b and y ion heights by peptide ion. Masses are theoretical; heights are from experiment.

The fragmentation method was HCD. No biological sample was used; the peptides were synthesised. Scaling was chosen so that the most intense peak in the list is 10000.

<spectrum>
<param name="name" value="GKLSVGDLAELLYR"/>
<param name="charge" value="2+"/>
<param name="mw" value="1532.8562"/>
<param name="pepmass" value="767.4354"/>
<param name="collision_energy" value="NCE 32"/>
<m_z>1049.563 1235.663 186.124 1348.747 1148.631 877.514 299.208 764.430 175.119 992.541 386.240 485.308 693.393 564.350 451.266 770.441 338.182 657.357 738.925 542.330 970.520 1083.604 574.819</m_z>
<ab>10000 8447 6108 3918 3699 3215 3035 2371 1609 1520 1421 1367 1307 1166 844 726 718 660 649 270 266 232 208</ab>
<label>"y9" "y11" "b2" "y12" "y10" "y7" "b3" "y6" "y1" "y8" "b4" "b5" "y5" "y4" "y3" "b8" "y2" "b7" "y13^2" "b6" "b10" "b11" "y10^2"</label>
</spectrum>

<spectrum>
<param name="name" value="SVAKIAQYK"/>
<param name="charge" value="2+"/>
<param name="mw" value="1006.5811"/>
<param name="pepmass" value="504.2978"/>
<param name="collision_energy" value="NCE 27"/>
<m_z>821.488 411.248 622.356 187.108 750.451 509.272 310.176 147.113 375.729 499.324 698.420 861.483 258.145 460.782 386.240 438.235 570.361</m_z>
<ab>10000 9463 5728 4746 3657 3127 1600 1379 1375 1349 1141 962 948 854 508 505 474</ab>
<label>"y7" "y7^2" "y5" "b2" "y6" "y4" "y2" "y1" "y6^2" "b5" "b7" "b8" "b3" "y8^2" "b4" "y3" "b6"</label>
</spectrum>

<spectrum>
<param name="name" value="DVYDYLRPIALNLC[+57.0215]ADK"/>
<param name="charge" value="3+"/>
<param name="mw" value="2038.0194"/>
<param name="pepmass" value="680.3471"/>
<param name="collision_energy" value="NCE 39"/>
<m_z>262.140 493.208 773.917 773.924 147.113 333.177 215.103 912.969 831.438 1114.593 720.334 606.292 692.392 904.456 635.850 833.419</m_z>
<ab>10000 9146 7026 7026 6665 6392 6328 5244 4966 3755 3601 3386 2883 2693 1940 1594</ab>
<label>"y2" "y4" "b13^2" "y13^2" "y1" "y3" "b2" "y15^2" "y14^2" "y10" "y6" "y5" "y12^2" "y8" "y11^2" "y7"</label>
</spectrum>

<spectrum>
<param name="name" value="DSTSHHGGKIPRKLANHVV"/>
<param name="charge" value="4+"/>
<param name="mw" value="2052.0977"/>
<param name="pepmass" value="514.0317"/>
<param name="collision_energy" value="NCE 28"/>
<m_z>612.991 617.687 584.004 646.013 646.698 203.066 118.086 217.155 554.994 509.307 694.928 763.457 517.317 463.621 573.859 666.417 567.304 665.264 454.204 539.294 528.205 354.214 510.746</m_z>
<ab>10000 8696 3682 2996 2917 2120 1825 1497 1431 1085 965 874 851 518 339 306 293 225 216 205 186 164 161</ab>
<label>"b17^3" "y17^3" "y16^3" "b18^3" "y18^3" "b2" "y1" "y2" "y15^3" "y14^3" "y13^2" "y14^2" "y9^2" "y13^3" "y10^2" "y12^2" "b16^3" "b6" "b9^2" "y5" "b5" "y3" "b10^2"</label>
</spectrum>

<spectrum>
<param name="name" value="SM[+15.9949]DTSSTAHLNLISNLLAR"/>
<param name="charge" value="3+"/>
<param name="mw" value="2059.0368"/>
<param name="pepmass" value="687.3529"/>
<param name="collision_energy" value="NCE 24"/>
<m_z>913.492 235.075 805.455 855.979 673.399 761.939 786.483 637.788 350.102 451.149 1013.610 581.246 632.380 694.330 586.367 1126.694 899.567 667.899 718.423 524.224 359.240 175.119 246.156 467.682 472.324 393.745 538.181</m_z>
<ab>10000 2959 2922 2903 2593 1460 1324 1208 1089 1028 699 635 561 544 381 368 358 349 346 344 338 308 295 275 187 121 115</ab>
<label>"y17^2" "b2" "y15^2" "y16^2" "y6" "y14^2" "y7" "b12^2" "b3" "b4" "y9" "b11^2" "y11^2" "b13^2" "y5" "y10" "y8" "y12^2" "y13^2" "b10^2" "y3" "y1" "y2" "b9^2" "y4" "y7^2" "b5"</label>
</spectrum>

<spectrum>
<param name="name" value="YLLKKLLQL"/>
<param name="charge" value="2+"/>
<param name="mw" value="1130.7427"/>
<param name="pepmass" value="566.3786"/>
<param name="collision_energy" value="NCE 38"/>
<m_z>277.155 742.519 855.603 614.424 759.513 132.102 260.160 872.597 390.239 646.429 484.847 428.305 968.687 518.334 373.245 371.763 380.260 486.329 1000.655</m_z>
<ab>10000 6309 4971 4077 2725 2164 2126 1646 1578 1528 1498 1170 714 643 603 555 382 296 239</ab>
<label>"b2" "y6" "y7" "y5" "b6" "y1" "y2" "b7" "b3" "b5" "y8^2" "y7^2" "y8" "b4" "y3" "y6^2" "b6^2" "y4" "b8"</label>
</spectrum>

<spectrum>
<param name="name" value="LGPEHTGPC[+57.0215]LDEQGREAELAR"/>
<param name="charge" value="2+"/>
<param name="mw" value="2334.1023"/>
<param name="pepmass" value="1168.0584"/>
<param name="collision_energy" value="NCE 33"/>
<m_z>969.958 1158.586 1177.531 175.119 635.315 359.240 850.905 534.267 559.320 1083.006 1111.516 1029.544 692.336 1700.802 688.362 822.394 1081.003 1306.573 1062.504 1647.754 1491.653</m_z>
<ab>10000 9092 8989 5840 4697 4133 3674 3557 3435 3257 2605 2258 1891 1721 1501 1421 1396 1376 1195 1039 778</ab>
<label>"y17^2" "y10" "b11" "y1" "b6" "y3" "y15^2" "b5" "y5" "y19^2" "y20^2" "y9" "b7" "y15" "y6" "y14^2" "b20^2" "b12" "b10" "b15" "b14"</label>
</spectrum>